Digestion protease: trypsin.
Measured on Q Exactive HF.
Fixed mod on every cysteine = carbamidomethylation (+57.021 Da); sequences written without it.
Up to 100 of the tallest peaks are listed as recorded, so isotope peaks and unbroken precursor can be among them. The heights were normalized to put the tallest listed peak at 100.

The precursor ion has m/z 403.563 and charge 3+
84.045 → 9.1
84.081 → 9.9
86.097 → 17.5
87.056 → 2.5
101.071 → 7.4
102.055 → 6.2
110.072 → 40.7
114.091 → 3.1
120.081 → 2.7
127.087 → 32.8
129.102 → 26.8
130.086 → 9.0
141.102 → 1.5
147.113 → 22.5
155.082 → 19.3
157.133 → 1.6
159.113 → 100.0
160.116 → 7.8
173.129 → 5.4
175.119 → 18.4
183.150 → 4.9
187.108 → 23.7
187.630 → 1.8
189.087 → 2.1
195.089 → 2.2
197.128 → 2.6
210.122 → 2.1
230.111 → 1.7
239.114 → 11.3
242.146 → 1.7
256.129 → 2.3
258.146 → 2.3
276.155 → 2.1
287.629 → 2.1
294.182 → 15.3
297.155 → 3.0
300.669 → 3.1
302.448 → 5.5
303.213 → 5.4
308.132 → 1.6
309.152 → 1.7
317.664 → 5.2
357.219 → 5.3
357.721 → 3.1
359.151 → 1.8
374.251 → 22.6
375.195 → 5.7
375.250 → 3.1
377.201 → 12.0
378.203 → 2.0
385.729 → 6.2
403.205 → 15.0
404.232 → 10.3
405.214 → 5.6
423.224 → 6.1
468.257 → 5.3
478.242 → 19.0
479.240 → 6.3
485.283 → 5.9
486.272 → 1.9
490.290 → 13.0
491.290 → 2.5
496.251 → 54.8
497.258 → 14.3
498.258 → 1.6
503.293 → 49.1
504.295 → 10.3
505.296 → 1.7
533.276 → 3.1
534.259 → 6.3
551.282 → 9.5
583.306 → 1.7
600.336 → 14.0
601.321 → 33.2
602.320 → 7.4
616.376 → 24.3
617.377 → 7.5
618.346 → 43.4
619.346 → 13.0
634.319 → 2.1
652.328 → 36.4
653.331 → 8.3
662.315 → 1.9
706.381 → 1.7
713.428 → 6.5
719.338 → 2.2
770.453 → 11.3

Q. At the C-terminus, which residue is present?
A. Arginine (R)

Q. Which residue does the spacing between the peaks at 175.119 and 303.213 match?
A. The gap amounts to 128.094; the matching residue is lysine (K) at residue mass 128.095.

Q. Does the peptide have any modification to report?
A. No modification to report.

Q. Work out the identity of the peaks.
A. y_1 +R 175.119 | y_2 +K 303.213 | y_3 +A 374.251 | y_3 2+ 187.630 | y_4 +E 503.293 | y_5 +L 616.376 | y_6 +P 713.428 | y_6 2+ 357.219 | y_7 +G 770.453 | y_7 2+ 385.729 | b_2 +HT 239.114 | b_5 +SLG 496.251 | b_6 2+ +P 297.155 | y_4-H2O 485.283 | y_4-NH3 486.272 | b_3-H2O 308.132 | b_5-H2O 478.242 | a_5 468.257 | int(SLG) 258.146 | immonium E-H2O 84.045 | immonium K-NH3 84.081 | immonium L/I 86.097 | immonium E 102.055 | immonium H 110.072 | y_6 2+ 13C 357.721 | b_5 13C 497.258 | b_5 13C2 498.258 | y_4 13C 504.295 | y_4 13C2 505.296 | y_5 13C 617.377

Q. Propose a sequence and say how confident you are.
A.
#1 HTSLGPLEAKR, probability 0.99

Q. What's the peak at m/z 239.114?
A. That peak, m/z 239.114, is b_2: the first 2 residues (HT), charge 1+.